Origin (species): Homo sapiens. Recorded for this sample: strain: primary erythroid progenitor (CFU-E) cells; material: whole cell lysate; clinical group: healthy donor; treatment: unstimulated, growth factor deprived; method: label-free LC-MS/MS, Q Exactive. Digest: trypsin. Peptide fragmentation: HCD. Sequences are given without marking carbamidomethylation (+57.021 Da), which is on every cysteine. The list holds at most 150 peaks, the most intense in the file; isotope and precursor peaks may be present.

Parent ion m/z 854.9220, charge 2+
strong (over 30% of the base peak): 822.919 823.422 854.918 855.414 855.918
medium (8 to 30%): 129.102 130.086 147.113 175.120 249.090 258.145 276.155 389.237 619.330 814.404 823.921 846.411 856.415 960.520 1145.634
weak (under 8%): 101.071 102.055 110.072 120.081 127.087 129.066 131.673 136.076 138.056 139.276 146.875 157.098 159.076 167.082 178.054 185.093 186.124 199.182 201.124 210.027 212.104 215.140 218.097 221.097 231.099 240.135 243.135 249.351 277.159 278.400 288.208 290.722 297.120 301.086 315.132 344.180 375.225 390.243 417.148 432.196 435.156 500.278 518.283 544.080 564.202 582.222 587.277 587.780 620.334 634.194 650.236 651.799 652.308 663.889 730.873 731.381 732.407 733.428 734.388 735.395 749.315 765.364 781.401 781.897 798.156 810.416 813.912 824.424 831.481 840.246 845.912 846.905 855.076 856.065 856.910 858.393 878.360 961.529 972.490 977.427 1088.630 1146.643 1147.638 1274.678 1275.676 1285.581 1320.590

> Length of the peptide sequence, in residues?
The peptide has 15 residues.

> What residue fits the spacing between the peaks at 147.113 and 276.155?
Delta = 129.042; match: glutamate (E) (residue mass 129.043).

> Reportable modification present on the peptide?
Yes, it is modified: oxidation on M1.

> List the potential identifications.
{"M(+15.99)TGEEGKEVITEIEK": "secure, 99%"}

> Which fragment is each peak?
102.055 imm(E) | 129.102 y(1)-H2O | 130.086 y(1)-NH3 | 147.113 y(1) | 159.076 int(TG) | 185.093 b(2)-CH4SO | 186.124 int(GK) | 215.140 int(IT) | 221.097 a(2) | 231.099 int(TE) | 243.135 int(EI) | 249.090 b(2) | 258.145 y(2)-H2O | 276.155 y(2) | 277.159 y(2) isotope | 344.180 int(ITE) | 389.237 y(3) | 390.243 y(3) isotope | 417.148 b(4)-H2O | 435.156 b(4) | 500.278 y(4)-H2O | 518.283 y(4) | 564.202 b(5) | 587.277 b(11)-H2O++ | 587.780 b(11)-H2O++ isotope | 619.330 y(5) | 620.334 y(5) isotope | 651.799 b(12)-H2O++ | 730.873 y(13)++ | 732.407 y(6) | 749.315 b(7) | 781.401 y(14)++ | 781.897 y(14)++ isotope | 822.919 p-CH4SO++ | 823.422 p-CH4SO++ isotope | 823.921 p-CH4SO++ 2nd isotope | 824.424 p-CH4SO++ 3rd isotope | 831.481 y(7) | 845.912 p-H2O++ | 846.411 p-NH3++ | 846.905 p-NH3++ isotope | 854.918 p++ | 855.414 p++ isotope | 855.918 p++ 2nd isotope | 856.415 p++ 3rd isotope | 878.360 b(8) | 960.520 y(8) | 961.529 y(8) isotope | 977.427 b(9) | 1088.630 y(9) | 1145.634 y(10) | 1146.643 y(10) isotope | 1147.638 y(10) 2nd isotope | 1274.678 y(11) | 1275.676 y(11) isotope | 1320.590 b(12)

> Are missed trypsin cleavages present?
The chain stayed uncut after K7, which makes 1.

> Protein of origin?
Telomere-associated protein RIF1 (RIF1, Q5UIP0), residues 37 to 51.